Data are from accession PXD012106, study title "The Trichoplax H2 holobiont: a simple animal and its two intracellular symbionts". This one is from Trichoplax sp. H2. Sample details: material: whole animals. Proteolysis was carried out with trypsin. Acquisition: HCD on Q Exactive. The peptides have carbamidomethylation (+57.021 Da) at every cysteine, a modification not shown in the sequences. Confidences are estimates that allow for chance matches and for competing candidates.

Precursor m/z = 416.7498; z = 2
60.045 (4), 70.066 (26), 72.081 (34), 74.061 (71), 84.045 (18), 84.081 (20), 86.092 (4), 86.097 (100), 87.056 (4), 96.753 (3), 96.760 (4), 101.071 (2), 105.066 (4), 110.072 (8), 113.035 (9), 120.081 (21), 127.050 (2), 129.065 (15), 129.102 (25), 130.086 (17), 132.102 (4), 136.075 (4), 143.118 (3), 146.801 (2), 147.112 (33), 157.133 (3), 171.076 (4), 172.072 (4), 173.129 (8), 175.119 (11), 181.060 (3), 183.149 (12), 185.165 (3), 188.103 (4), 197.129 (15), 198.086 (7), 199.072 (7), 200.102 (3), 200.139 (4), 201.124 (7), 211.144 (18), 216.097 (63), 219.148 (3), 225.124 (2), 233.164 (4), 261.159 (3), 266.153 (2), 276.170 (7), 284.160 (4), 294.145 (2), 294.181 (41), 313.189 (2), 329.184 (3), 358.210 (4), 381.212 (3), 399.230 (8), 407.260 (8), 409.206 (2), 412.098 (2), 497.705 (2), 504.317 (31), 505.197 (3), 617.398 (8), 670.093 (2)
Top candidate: TNLPLFK [more likely than not, 65%]; TNLPIFK [less likely, 30%]
The sequence fits with Ile and with Leu.
Precursor neutral mass: 831.485 Da
Assignments, assuming the first:
m/z 86.097: imm L/I
m/z 74.061: a1
m/z 216.097: b2
m/z 294.181: y2
m/z 147.112: y1
m/z 504.317: y4
m/z 70.066: imm P
m/z 129.102: y1-H2O
m/z 120.081: imm F
m/z 84.081: imm K-NH3
m/z 211.144: int LP
m/z 130.086: y1-NH3
m/z 183.149: int LP-CO
m/z 617.398: y5
m/z 407.260: y3
m/z 199.072: b2-NH3
m/z 276.170: y2-H2O
m/z 198.086: b2-H2O
m/z 188.103: a2
m/z 233.164: int LF-CO
m/z 87.056: imm N
m/z 358.210: int PLF
m/z 329.184: b3
m/z 261.159: int LF
m/z 409.206: b4-NH3